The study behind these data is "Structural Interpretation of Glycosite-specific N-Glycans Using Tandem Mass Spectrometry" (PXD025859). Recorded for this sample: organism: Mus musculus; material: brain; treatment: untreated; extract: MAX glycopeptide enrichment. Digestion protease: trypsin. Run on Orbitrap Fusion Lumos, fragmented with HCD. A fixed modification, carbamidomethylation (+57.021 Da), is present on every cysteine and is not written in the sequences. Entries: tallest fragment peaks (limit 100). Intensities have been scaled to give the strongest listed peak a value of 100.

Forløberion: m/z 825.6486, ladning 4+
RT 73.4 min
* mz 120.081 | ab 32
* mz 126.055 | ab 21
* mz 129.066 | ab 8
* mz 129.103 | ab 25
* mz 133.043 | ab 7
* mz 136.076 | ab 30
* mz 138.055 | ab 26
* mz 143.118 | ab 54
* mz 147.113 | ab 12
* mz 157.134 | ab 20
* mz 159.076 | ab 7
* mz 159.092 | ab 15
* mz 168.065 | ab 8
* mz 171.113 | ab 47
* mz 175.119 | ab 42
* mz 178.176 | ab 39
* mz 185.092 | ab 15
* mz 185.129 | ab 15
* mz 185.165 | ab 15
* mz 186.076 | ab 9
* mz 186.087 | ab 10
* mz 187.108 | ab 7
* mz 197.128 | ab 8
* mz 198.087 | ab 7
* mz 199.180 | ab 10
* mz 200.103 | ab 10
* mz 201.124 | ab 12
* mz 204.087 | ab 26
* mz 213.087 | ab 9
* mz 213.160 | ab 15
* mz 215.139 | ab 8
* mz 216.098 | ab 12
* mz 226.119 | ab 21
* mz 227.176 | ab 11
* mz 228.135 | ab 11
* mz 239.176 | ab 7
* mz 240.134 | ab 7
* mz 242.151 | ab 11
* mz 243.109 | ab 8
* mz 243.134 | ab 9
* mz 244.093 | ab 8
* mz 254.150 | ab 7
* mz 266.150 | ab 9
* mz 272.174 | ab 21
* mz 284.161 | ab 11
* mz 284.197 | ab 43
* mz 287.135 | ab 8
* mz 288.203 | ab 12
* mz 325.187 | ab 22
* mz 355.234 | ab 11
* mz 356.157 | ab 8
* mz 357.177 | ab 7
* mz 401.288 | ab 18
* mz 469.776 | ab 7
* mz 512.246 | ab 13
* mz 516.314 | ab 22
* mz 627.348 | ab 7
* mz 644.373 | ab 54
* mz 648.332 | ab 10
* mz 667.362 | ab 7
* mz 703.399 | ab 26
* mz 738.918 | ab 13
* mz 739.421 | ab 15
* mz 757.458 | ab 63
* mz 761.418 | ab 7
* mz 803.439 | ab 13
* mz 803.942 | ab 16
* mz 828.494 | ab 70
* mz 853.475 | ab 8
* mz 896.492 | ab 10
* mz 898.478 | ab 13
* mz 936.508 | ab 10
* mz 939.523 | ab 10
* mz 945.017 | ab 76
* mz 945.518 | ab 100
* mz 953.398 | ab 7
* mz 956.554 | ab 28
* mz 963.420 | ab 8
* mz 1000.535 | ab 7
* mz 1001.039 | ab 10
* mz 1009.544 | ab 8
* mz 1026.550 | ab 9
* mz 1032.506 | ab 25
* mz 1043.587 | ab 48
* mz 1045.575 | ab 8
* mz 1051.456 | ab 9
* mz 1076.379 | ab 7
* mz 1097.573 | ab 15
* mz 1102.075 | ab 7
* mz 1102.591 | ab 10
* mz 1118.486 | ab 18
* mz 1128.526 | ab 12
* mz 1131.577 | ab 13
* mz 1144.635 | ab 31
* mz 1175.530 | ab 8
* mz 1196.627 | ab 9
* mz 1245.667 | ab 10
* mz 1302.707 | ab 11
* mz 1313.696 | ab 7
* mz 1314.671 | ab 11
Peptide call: AVLASM(+15.99)DNENMHTPDIGGQGTTSQAIQDIIR - 55%; alternatively AVLASMDNENM(+15.99)HTPDIGGQGTTSQAIQDIIR - 40%
Positional isomers that this scan does not fully resolve.
Source protein: Isocitrate dehydrogenase [NAD] subunit gamma 1, mitochondrial (Idh3g, P70404); Measured neutral mass: 3298.565 Da
Interpreted peaks for the first candidate: y1 (175.119); y2 (288.203); y3 (401.288); y4 (516.314); y5 (644.373); y6 (757.458); y7 (828.494); y8 (956.554); y9 (1043.587); y10 (1144.635); y12 (1302.707); b2 (171.113); b3 (284.197); b4 (355.234); y5-NH3 (627.348); y8-NH3 (939.523); y8-H2O++ (469.776); y9-NH3 (1026.550); a2 (143.118); IGG internal (228.135); GGQ internal (243.109); QGT internal (287.135); IQD internal (357.177)